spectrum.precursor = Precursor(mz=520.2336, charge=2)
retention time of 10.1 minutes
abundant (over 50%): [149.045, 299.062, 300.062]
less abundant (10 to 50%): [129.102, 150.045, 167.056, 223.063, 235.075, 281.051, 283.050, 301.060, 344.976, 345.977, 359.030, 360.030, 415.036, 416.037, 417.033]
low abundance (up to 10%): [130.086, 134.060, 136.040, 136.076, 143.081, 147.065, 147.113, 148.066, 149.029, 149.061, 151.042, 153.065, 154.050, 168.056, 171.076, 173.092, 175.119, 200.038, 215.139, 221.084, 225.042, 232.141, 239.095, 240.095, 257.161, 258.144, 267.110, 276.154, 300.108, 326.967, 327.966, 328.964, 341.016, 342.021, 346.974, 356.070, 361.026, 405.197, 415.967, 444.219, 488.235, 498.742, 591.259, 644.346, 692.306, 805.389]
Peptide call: SM[Oxidation]ITDAEEK
Match confidence: 80%
Could also be: none close
Matched peaks: y1 (147.113) | y2 (276.154) | y3 (405.197) | y5 (591.259) | y6 (692.306) | y7 (805.389) | b2 (235.075) | y1-H2O (129.102) | y1-NH3 (130.086) | y2-H2O (258.144) | b2-CH4SO (171.076) | precursor-CH4SO²⁺ (488.235)

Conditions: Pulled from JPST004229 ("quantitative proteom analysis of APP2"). Organism of origin: Arabidopsis thaliana. The proteins had been digested by trypsin. The instrument in this experiment was Orbitrap Exploris 480; ions were fragmented by HCD.